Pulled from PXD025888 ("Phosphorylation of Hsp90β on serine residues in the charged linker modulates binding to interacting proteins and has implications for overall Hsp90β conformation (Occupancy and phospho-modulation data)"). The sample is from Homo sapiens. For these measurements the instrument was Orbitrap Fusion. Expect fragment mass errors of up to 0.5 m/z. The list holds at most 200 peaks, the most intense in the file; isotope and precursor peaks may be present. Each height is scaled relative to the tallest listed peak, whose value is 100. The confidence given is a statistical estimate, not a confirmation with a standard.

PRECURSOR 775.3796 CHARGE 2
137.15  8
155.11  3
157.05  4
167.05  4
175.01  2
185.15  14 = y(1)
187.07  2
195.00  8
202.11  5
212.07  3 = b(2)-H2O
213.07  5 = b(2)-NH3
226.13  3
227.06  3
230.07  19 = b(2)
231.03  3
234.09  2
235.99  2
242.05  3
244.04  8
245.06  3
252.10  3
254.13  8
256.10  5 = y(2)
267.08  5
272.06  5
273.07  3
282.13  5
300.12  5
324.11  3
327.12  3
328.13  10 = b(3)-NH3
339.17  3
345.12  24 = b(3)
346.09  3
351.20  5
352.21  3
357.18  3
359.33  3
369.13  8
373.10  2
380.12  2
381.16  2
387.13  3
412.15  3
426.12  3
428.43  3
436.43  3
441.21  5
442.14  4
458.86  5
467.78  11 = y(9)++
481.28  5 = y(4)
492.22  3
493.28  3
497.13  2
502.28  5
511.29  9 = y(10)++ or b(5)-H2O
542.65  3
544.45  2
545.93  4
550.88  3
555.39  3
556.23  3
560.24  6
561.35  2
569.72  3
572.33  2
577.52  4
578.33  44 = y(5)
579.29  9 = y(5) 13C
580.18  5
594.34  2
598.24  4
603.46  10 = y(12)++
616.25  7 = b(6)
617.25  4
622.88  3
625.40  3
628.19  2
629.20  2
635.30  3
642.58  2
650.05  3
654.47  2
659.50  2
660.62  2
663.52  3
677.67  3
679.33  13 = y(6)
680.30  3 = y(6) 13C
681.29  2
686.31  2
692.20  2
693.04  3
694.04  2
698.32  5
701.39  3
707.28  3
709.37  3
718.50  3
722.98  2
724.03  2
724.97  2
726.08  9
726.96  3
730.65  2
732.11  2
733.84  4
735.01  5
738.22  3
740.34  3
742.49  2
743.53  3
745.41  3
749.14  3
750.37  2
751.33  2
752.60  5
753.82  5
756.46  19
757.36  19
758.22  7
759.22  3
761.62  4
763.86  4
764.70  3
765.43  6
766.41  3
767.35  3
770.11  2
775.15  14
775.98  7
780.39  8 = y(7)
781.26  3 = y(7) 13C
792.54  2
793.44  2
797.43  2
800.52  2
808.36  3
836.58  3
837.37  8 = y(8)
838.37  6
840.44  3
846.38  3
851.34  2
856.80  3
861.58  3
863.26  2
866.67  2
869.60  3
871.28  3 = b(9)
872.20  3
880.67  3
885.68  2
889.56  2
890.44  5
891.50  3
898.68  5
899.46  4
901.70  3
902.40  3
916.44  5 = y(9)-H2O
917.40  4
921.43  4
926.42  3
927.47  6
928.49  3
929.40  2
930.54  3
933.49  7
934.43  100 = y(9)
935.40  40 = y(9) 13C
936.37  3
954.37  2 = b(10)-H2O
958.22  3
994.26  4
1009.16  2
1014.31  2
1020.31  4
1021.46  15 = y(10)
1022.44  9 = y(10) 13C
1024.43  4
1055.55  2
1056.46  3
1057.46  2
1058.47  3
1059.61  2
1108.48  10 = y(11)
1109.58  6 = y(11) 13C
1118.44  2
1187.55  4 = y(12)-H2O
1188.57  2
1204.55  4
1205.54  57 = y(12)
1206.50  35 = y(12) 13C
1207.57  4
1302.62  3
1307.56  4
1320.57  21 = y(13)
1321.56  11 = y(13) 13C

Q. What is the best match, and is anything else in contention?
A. TQDPSSPGTTPPQAR[+10.0083]
How sure: secure, 99%

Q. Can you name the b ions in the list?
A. b2, b3, b6 and b9.